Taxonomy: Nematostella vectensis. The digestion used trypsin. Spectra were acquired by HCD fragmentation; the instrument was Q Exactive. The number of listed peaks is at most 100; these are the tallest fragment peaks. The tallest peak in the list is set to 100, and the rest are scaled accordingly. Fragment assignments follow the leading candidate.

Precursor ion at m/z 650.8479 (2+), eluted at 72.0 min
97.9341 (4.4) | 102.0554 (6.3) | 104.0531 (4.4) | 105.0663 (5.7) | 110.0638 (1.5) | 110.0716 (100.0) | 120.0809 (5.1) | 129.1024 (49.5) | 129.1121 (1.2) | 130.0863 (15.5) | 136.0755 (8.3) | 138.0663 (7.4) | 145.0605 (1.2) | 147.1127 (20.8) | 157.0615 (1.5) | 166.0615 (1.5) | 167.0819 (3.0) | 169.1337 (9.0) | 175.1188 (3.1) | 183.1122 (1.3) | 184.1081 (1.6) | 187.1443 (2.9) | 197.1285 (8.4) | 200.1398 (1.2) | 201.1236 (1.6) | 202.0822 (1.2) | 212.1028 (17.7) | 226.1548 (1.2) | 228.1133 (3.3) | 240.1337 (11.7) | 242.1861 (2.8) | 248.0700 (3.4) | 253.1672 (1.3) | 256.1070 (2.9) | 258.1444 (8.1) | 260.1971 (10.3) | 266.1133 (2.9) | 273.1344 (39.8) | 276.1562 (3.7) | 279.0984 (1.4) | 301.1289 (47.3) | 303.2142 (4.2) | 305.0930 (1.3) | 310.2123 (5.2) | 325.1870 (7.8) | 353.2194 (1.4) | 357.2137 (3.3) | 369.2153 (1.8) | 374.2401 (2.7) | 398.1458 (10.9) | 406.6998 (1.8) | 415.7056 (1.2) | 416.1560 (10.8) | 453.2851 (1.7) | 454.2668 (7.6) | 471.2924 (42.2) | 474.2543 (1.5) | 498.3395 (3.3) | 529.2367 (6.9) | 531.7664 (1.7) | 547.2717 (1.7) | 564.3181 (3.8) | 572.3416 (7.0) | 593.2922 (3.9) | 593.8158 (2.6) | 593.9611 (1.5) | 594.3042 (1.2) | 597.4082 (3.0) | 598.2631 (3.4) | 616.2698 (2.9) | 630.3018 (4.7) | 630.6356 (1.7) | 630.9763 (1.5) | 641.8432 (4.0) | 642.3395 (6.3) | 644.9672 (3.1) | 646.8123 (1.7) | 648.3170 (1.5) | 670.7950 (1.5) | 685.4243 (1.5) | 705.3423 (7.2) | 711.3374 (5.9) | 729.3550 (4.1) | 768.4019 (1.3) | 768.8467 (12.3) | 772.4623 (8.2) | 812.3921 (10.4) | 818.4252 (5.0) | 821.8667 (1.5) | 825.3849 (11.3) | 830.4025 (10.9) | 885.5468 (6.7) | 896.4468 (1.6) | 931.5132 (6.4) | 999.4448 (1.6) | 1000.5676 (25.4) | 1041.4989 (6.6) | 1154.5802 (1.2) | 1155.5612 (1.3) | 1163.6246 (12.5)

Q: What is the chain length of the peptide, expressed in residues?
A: 11 amino acid residues.

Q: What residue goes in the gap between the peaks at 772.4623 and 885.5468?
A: The gap amounts to 113.0845; the matching residue is leucine or isoleucine (L/I) at residue mass 113.0841.

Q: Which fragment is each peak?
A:
ion	m/z
y1	147.1127
y2	260.1971
y3	374.2401
y4	471.2924
y5	572.3416
y6	685.4243
y7	772.4623
y8	885.5468
y9	1000.5676
y10	1163.6246
b2	301.1289
b3	416.1560
b4	529.2367
b5	616.2698
b6	729.3550
b7	830.4025
b7^2+	415.7056
b9	1041.4989
b10	1154.5802
y1-18	129.1024
y1-17	130.0863
y2-18	242.1861
y3-17	357.2137
y4-18	453.2851
y4-17	454.2668
b3-18	398.1458
b5-18	598.2631
b7-18	812.3921
b7-18^2+	406.6998
a2	273.1344
precursor-18^2+	641.8432
precursor-17^2+	642.3395
int(LS-18)	183.1122
int(PN-28)	184.1081
int(LS)	201.1236
int(PN)	212.1028
int(YD)	279.0984
int(PNL)	325.1870
immonium H	110.0716
immonium Y	136.0755

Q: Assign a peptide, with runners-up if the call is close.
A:
1. HYDLSLTPNLK [very strong, 99%]

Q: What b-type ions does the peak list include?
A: b2, b3, b4, b5, b6, b7, b9 and b10.

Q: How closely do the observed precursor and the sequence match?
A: Taking 650.8484 as the calculated m/z, the error equals -0.8 ppm.